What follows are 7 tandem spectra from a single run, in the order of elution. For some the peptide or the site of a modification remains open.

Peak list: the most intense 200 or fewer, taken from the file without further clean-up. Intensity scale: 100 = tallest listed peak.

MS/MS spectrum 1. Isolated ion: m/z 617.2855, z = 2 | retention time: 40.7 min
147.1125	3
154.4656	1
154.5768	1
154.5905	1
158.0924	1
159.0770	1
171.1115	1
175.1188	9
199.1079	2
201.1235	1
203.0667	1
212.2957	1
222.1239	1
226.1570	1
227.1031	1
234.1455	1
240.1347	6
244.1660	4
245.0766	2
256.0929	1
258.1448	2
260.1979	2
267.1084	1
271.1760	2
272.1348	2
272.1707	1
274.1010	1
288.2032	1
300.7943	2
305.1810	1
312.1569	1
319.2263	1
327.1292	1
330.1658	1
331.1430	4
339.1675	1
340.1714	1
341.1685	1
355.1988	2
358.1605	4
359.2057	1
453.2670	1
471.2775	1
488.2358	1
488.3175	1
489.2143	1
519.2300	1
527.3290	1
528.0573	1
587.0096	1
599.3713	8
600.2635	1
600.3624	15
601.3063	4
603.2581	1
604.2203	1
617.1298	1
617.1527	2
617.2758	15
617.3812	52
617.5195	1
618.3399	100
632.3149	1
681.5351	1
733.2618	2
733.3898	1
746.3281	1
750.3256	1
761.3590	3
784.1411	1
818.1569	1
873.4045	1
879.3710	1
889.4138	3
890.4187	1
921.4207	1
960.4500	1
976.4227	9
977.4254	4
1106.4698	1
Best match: GDTAQEIC(+57.02)SPR
Estimated confidence: fairly confident, 90%
Runners-up: none found
Mods: carbamidomethylation on C8 | Intensity explained: 13% | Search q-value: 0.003 | Precursor neutral mass: 1232.556 Da
Marked peaks:
mz,ion
617.2758,p++
175.1188,y1+
761.3590,y6+
889.4138,y7+
158.0924,y1-NH3+
519.2300,y4+
256.0929,b3-H2O+
890.4187,y7+ 13C
272.1707,y2+
960.4500,y8+
632.3149,y5+
327.1292,b4-H2O+
359.2057,y3+
274.1010,b3+
Probable second peptide in the scan: KEPEFDDEPK, 2+, precursor 617.29. Ions: y1+ 147.1125, y2+ 244.1660, b2+ 258.1448, y4+ 488.2358, y5+ 603.2581, b6+ 746.3281, y6+ 750.3256, y7+ 879.3710, y8+ 976.4227

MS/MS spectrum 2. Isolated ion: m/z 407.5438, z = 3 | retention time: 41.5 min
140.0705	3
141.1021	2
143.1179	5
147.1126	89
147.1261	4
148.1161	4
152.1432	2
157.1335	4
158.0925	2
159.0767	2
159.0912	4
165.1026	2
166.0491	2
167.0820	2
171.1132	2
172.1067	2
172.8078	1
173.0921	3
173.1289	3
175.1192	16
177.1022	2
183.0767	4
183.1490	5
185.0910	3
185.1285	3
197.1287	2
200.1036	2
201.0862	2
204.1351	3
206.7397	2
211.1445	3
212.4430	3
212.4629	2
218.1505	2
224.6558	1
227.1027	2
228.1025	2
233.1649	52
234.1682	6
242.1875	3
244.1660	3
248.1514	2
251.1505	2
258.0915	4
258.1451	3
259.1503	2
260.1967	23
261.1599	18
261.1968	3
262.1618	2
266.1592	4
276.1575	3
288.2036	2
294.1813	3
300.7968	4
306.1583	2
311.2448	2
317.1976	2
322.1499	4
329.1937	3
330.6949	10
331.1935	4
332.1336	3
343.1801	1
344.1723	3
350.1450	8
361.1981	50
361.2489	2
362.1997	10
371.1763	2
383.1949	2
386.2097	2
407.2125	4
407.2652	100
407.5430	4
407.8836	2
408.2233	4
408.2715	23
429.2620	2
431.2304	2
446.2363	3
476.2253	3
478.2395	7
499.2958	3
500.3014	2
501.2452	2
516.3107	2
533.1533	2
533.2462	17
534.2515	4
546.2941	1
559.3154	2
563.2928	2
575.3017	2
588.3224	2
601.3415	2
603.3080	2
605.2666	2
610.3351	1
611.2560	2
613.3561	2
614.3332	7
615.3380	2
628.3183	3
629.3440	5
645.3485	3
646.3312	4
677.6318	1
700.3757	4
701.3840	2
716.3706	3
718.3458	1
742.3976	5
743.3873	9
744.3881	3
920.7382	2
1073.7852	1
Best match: ET(-18.01)HKPLGDWR
Estimated confidence: leaning, 80%
Runners-up: E(-18.01)THKPLGDWR - doubtful, 5%
The peaks do not settle the modification site.
Precursor neutral mass: 1219.610 Da
Marked peaks (first sequence):
mz,ion
361.1981,y2+
533.2462,y4+
175.1192,y1+
362.1997,y2+ 13C
743.3873,y6+
350.1450,b3+
478.2395,b4+
646.3312,y5+
322.1499,a3+
407.5430,p+++
159.0912,immonium W
534.2515,y4+ 13C
744.3881,y6+ 13C
628.3183,y5-H2O+
476.2253,y3+
185.0910,a2+
332.1336,b3-H2O+
344.1723,y2-NH3+
158.0925,y1-NH3+
383.1949,int PLGD
575.3017,b5+
546.2941,y9++

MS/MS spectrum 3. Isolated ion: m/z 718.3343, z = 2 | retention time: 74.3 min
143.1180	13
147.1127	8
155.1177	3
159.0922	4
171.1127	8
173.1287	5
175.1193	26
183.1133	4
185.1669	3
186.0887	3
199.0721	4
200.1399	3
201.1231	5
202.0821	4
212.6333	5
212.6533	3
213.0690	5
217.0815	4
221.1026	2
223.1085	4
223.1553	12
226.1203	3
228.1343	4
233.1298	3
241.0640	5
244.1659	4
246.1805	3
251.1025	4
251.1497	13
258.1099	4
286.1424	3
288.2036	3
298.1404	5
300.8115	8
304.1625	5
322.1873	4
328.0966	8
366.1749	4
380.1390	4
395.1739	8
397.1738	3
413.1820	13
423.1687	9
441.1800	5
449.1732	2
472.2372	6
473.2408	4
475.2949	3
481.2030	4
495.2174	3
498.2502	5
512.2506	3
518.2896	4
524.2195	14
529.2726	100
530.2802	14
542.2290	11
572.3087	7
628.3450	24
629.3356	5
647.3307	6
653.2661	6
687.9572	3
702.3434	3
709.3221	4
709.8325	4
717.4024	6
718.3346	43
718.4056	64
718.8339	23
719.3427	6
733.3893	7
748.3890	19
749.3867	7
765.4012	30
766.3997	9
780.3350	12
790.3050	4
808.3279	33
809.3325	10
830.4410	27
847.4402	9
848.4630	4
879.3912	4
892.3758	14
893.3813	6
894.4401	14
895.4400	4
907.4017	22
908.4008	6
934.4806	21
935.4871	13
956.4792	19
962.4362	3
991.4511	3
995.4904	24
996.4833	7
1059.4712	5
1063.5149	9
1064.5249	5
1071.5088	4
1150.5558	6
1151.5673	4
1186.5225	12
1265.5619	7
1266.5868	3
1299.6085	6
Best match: C(+39.99)PSITEHVPQER
Estimated confidence: leaning, 75%
Runners-up: none found
Precursor neutral mass: 1434.654 Da
Marked peaks:
mz,ion
529.2726,y4+
718.3346,p++
808.3279,b7+
765.4012,y6+
175.1193,y1+
995.4904,y8+
628.3450,y5+
718.8339,p++ 13C
907.4017,b8+
530.2802,y4+ 13C
894.4401,y7+
524.2195,b5-H2O+
780.3350,a7+
542.2290,b5+
809.3325,b7+ 13C
423.1687,b4-H2O+
766.3997,y6+ 13C
328.0966,b3+
908.4008,b8+ 13C
653.2661,b6-H2O+
173.1287,int SI-CO
498.2502,y8++
213.0690,a2+
441.1800,b4+
241.0640,b2+
201.1231,int SI
304.1625,y2+
895.4400,y7+ 13C
183.1133,int SI-H2O
258.1099,int QE
366.1749,int EHV
709.3221,p-H2O++
226.1203,int PQ
512.2506,y4-NH3+

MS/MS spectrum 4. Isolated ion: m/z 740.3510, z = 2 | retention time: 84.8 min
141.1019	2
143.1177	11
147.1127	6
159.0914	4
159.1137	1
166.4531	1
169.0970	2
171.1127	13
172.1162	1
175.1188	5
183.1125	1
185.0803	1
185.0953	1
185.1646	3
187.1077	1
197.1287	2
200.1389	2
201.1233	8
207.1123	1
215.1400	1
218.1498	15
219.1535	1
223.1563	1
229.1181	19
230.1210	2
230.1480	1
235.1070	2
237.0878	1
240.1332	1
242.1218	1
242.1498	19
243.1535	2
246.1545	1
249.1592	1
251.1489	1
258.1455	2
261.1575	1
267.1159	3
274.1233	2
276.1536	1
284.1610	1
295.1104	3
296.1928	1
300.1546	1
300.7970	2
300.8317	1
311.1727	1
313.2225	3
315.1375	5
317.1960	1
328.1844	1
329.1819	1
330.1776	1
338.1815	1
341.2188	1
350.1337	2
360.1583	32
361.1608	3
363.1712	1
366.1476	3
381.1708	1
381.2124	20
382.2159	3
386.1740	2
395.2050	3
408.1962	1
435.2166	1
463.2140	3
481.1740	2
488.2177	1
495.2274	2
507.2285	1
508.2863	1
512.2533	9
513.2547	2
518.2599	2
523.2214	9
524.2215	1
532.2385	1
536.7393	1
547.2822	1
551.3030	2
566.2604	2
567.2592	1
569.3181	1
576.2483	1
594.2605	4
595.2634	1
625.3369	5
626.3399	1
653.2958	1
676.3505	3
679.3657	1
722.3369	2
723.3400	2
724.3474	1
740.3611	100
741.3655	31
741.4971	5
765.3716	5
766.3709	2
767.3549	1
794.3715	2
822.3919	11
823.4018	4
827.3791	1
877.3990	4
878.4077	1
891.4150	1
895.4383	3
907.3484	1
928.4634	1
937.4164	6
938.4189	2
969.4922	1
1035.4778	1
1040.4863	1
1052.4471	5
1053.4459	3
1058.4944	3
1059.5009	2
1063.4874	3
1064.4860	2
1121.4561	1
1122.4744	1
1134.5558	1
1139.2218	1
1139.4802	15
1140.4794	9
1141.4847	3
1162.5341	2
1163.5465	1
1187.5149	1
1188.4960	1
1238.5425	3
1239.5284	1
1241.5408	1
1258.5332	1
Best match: GLAVSDN(+0.98)GPC(+57.02)LGYR
Estimated confidence: confident, 99%
Runners-up: none found
Mods: deamidation on N7 and carbamidomethylation on C10 | Intensity explained: 24% | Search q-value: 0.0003 | Precursor neutral mass: 1478.687 Da
Marked peaks:
mz,ion
242.1498,b3+
1139.4802,y10+
171.1127,b2+
143.1177,a2+
822.3919,y7+
1140.4794,y10+ 13C
937.4164,y8+
175.1188,y1+
1052.4471,y9+
765.3716,y6+
823.4018,y7+ 13C
1141.4847,y10+ 13C2
395.2050,y3+
1238.5425,y11+
313.2225,a4+
1053.4459,y9+ 13C
938.4189,y8+ 13C
766.3709,y6+ 13C
243.1535,b3+ 13C
258.1455,int AVS
794.3715,b9-H2O+
508.2863,y4+
172.1162,b2+ 13C
341.2188,b4+
240.1332,int AVS-H2O
338.1815,y2+

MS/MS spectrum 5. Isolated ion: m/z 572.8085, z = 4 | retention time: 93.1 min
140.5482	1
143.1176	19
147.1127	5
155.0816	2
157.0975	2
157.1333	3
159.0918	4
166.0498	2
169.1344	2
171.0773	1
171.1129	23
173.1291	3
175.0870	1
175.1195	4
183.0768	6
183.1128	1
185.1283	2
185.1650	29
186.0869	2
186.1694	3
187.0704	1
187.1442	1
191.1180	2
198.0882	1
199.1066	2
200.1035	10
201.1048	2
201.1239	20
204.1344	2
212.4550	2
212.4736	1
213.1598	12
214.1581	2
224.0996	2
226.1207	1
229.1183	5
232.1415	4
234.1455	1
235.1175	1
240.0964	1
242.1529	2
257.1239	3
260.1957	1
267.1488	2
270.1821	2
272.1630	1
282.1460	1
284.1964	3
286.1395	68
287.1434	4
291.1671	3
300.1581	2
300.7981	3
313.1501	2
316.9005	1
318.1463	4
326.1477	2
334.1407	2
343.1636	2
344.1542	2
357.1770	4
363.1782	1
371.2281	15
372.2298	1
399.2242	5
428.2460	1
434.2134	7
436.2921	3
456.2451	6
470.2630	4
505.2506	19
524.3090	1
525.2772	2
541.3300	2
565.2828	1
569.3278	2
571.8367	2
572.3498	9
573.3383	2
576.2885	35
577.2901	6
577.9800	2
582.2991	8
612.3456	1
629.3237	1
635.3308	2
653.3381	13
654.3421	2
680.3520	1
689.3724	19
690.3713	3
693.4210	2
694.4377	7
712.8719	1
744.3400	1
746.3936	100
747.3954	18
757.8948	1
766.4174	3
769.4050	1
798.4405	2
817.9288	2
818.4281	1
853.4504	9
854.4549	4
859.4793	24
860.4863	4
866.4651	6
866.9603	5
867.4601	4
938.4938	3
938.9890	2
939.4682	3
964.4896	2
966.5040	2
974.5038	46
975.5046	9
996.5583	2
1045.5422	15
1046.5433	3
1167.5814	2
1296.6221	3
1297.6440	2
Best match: LVAQ(+0.98)GSPPLKEWQSLAGPHGSK
Estimated confidence: tentative, 55%
Runners-up: LVAQGSPPLKEWQSLAGPHGSK at M+1 - doubtful, 35%
Either deamidation, or the instrument picked a heavier isotope.
Precursor neutral mass: 2287.205 Da
Marked peaks (first sequence):
mz,ion
185.1650,a2+
653.3381,y7+
213.1598,b2+
853.4504,y9+
582.2991,y6+
866.4651,y16++
866.9603,y16++ 13C
147.1127,y1+
867.4601,y16++ 13C2
854.4549,y9+ 13C
159.0918,immonium W
470.2630,b5+
766.4174,y8+
284.1964,b3+
291.1671,y3+
938.4938,y18++
1296.6221,y12+
186.1694,a2+ 13C
817.9288,y15++
654.3421,y7+ 13C
938.9890,y18++ 13C
525.2772,y5+
577.9800,y16+++
964.4896,y10-NH3+
1167.5814,y11+
635.3308,y7-H2O+
818.4281,y15++ 13C
769.4050,y14++
565.2828,y6-NH3+
712.8719,y13++
234.1455,y2+

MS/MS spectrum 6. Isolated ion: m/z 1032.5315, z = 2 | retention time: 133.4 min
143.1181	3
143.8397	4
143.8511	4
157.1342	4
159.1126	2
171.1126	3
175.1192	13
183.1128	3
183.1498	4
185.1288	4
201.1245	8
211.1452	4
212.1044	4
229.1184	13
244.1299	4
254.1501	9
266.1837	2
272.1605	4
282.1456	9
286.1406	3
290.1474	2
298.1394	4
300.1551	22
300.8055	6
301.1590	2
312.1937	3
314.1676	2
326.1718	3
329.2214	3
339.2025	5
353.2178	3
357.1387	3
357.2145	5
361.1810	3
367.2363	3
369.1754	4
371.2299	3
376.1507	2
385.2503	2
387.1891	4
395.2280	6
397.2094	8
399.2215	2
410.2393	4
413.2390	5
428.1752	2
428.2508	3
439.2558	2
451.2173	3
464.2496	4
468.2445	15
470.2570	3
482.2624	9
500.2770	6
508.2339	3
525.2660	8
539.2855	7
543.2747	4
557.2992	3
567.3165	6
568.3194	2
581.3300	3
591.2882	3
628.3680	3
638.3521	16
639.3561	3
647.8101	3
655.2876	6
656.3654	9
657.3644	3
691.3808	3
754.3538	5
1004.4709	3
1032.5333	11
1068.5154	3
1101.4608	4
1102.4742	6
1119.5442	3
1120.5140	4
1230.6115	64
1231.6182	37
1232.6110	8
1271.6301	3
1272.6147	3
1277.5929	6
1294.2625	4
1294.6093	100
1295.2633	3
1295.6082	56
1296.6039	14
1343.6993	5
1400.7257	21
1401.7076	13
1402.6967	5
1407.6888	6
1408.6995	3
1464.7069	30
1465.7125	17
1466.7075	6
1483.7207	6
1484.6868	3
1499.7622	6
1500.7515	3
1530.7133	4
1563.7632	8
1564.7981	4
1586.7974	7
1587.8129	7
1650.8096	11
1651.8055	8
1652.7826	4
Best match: EVALSVGIPENSIVFM(+15.99)ADR at M+1
Estimated confidence: confident, 99%
Runners-up: none found
Mods: oxidation on M16 | Intensity explained: 71% | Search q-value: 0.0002 | Precursor neutral mass: 2063.048 Da (M+1 peak)
Marked peaks:
mz,ion
1294.6093,y11+
1230.6115,y11-CH4SO+
1295.6082,y11+ 13C
1231.6182,y11-CH4SO+ 13C
1464.7069,y13+
300.1551,b3+
1400.7257,y13-CH4SO+
1465.7125,y13+ 13C
638.3521,b7-H2O+
1296.6039,y11+ 13C2
229.1184,b2+
175.1192,y1+
1650.8096,y15+
656.3654,b7+
282.1456,b3-H2O+
482.2624,b5-H2O+
201.1245,a2+
1563.7632,y14+
397.2094,int GIPE
1232.6110,y11-CH4SO+ 13C2
1651.8055,y15+ 13C
1277.5929,y11-NH3+
655.2876,y5+
500.2770,b5+
1466.7075,y13+ 13C2
395.2280,b4-H2O+
1407.6888,y12+
413.2390,b4+
357.2145,int LSVG
1343.6993,y12-CH4SO+
754.3538,y6+
211.1452,int IP
157.1342,int AL-CO
272.1605,a3+
244.1299,int SVG
185.1288,int AL
183.1498,int IP-CO
1068.5154,y9+
171.1126,int VA
591.2882,y5-CH4SO+
1408.6995,y12+ 13C
367.2363,int VGIP
581.3300,b6-H2O+
639.3561,b7-H2O+ 13C
647.8101,y11++
143.1181,int VA-CO
657.3644,b7+ 13C
628.3680,a7+
361.1810,y3+
371.2299,int VALS
301.1590,b3+ 13C
428.1752,int PENS
290.1474,y2+

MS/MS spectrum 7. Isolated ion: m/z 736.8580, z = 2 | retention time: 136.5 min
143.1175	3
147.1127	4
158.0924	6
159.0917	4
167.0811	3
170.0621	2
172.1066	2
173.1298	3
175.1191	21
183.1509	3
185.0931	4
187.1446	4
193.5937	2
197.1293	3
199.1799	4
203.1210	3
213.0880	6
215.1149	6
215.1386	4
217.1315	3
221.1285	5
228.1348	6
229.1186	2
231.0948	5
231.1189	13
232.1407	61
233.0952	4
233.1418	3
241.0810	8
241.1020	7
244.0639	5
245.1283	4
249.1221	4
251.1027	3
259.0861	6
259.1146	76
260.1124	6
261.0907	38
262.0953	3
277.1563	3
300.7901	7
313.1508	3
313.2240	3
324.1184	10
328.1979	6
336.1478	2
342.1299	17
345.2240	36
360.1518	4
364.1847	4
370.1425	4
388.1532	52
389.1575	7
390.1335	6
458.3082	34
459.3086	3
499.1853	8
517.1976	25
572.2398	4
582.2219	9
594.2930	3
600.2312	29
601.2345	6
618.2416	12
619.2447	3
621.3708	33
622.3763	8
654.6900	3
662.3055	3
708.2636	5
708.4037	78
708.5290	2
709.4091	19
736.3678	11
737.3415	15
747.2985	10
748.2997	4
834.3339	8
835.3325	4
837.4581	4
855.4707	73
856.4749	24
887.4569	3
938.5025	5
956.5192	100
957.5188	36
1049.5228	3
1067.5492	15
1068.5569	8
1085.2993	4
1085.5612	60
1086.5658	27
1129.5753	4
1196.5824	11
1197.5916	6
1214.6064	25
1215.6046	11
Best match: (+27.99)-VMEETFSYLLGR
Estimated confidence: fairly confident, 85%
Runners-up: none found
Mods: formylation on the N-terminus | Intensity explained: 76% | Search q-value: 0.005 | Precursor neutral mass: 1471.701 Da
Marked peaks:
mz,ion
956.5192,y8+
708.4037,y6+
855.4707,y7+
232.1407,y2+
1085.5612,y9+
388.1532,b3+
261.0907,int ME
345.2240,y3+
957.5188,y8+ 13C
458.3082,y4+
621.3708,y5+
600.2312,b5-H2O+
1086.5658,y9+ 13C
517.1976,b4+
1214.6064,y10+
856.4749,y7+ 13C
175.1191,y1+
709.4091,y6+ 13C
1067.5492,y9-H2O+
231.1189,a2+
618.2416,b5+
1215.6046,y10+ 13C
747.2985,b6-H2O+
499.1853,b4-H2O+
834.3339,b7-H2O+
622.3763,y5+ 13C
1068.5569,y9-H2O+ 13C
241.1020,b2-H2O+
389.1575,b3+ 13C
158.0924,y1-NH3+
601.2345,b5-H2O+ 13C
390.1335,int MEE
215.1149,y2-NH3+
328.1979,y3-NH3+
938.5025,y8-H2O+
221.1285,int TF-CO
233.0952,int ME-CO
835.3325,b7-H2O+ 13C
837.4581,y7-H2O+
249.1221,int TF
364.1847,int SYL
748.2997,b6-H2O+ 13C
370.1425,b3-H2O+
262.0953,int ME 13C
277.1563,int YL
459.3086,y4+ 13C
233.1418,y2+ 13C
619.2447,b5+ 13C
251.1027,int SY

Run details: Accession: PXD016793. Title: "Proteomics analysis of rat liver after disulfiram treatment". Sample organism: Rattus norvegicus. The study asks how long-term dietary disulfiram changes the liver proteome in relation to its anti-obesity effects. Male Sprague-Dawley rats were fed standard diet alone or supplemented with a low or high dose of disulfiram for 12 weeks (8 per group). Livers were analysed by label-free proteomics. The sample: strain: Sprague-Dawley; material: liver; treatment: none (standard diet alone); dose: 0 mg/kg body weight; medium: standard diet; time: 12 weeks. Digest: trypsin. Measured on Q Exactive (HCD).